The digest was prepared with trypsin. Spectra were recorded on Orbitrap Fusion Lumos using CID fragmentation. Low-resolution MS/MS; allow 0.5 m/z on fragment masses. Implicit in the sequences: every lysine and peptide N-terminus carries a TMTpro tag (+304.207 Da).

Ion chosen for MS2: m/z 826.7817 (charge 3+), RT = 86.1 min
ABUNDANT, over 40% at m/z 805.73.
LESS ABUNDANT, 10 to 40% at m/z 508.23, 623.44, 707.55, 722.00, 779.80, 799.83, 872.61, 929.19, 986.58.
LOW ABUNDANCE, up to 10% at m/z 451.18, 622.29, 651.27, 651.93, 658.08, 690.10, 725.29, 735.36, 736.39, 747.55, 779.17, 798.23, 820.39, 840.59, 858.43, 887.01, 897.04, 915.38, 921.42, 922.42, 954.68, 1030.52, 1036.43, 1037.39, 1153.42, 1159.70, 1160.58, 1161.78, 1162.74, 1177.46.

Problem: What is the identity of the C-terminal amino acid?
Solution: Residue: lysine (K).

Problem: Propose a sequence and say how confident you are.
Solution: SVSELPIM(ox)HQDWLNGK (99%)

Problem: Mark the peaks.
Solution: 451.18 -> y1, 508.23 -> y2, 622.29 -> y3, 651.27 -> y8 2+, 722.00 -> b10 2+, 735.36 -> y4, 779.80 -> b11 2+, 820.39 -> b5, 872.61 -> b12 2+, 921.42 -> y5, 929.19 -> b13 2+, 1030.52 -> b7, 1036.43 -> y6, 1177.46 -> b8

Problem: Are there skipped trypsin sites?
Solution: Missed sites: 0.